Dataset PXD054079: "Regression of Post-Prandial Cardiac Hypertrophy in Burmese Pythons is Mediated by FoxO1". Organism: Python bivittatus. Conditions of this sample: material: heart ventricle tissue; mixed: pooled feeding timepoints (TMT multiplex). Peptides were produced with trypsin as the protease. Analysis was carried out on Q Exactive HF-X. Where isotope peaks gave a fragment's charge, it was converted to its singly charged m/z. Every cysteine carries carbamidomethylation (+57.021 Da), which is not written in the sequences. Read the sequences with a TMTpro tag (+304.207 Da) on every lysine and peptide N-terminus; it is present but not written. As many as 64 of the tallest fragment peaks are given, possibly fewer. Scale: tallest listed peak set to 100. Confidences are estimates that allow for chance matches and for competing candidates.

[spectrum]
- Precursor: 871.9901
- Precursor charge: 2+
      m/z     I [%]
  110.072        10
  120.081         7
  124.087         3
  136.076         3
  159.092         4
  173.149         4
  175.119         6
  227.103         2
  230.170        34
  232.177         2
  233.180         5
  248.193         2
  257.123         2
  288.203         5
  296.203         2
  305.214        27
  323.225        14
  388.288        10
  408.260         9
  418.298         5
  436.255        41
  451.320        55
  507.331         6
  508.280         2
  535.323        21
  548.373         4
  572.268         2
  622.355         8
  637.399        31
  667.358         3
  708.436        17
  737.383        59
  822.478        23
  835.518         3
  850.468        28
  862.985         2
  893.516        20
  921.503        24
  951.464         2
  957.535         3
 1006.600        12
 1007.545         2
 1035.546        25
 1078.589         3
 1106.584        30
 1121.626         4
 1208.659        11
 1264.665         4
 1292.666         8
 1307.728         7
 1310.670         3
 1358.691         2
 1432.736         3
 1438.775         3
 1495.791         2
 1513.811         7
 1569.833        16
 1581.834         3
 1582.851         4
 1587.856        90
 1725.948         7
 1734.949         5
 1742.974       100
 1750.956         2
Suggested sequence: MVSDIANAWK
How sure: 99%
Other possibilities: none in contention
Modifications: only the fixed ones | Formula: C66[13C]14H129N15[15N]4O21S | Calculated monoisotopic mass: 1741.9682 Da | Intensity explained: 67% | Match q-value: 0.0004 | Source protein: Alpha-actinin-3 (LOC103058086, A0A9F2WJ77) | Taxon: Python bivittatus | Residues whose order the peaks leave open: none
Peak labels:
1742.974	precursor
737.383	b4
451.320	y1
436.255	b1
637.399	y2
1106.584	b8
850.468	b5
305.214	whole tag
1035.546	b7
921.503	b6
822.478	y4
535.323	b2
893.516	y5
708.436	y3
1006.600	y6
1208.659	y8
408.260	a1
1292.666	b9
622.355	b3
1307.728	y9
507.331	a2
1121.626	y7
1264.665	a9
159.092	immonium W
1078.589	a8
1007.545	a7
257.123	ANA internal
862.985	precursor-H2O²⁺